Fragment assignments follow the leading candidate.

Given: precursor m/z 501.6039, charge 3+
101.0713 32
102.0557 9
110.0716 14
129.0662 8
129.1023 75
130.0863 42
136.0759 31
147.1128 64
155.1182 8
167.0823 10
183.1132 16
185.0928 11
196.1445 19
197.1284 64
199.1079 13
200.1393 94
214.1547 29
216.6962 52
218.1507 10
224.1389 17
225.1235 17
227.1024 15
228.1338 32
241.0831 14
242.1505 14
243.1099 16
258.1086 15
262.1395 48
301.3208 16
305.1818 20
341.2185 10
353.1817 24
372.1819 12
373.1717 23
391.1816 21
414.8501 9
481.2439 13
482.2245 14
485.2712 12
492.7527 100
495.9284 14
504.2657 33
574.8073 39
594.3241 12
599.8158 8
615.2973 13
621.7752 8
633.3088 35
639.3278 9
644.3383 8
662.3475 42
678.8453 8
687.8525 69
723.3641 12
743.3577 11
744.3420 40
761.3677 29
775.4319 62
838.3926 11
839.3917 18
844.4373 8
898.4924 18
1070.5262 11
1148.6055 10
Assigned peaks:
  147.1128 y1
  218.1507 y2
  305.1818 y3
  1148.6055 y10
  574.8073 y10 2+
  639.3278 y11 2+
  687.8525 y12 2+
  599.8158 b10 2+
  678.8453 b12 2+
  129.1023 y1-H2O
  130.0863 y1-NH3
  200.1393 y2-H2O
  662.3475 y6-H2O
  495.9284 p-NH3 3+
  102.0557 E immonium
What it could be:
1. KPEPNRTLFDSAK | very strong
PTMs: none; Formula: C66H107N19O21; Monoisotopic mass: 1501.7889 Da; Error: +0.7 ppm; Intensity explained: 32%; Organism: Mus musculus; Observed mass: 1501.790 Da

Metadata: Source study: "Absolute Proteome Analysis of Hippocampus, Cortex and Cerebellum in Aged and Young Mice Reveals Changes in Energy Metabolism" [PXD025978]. Sample: Mus musculus. Conditions of this sample: strain: C57BL/10J; extract: SDS lysate, MED FASP LysC and trypsin digest. Digested with trypsin. Instrument: Q Exactive HF (fragmentation by HCD).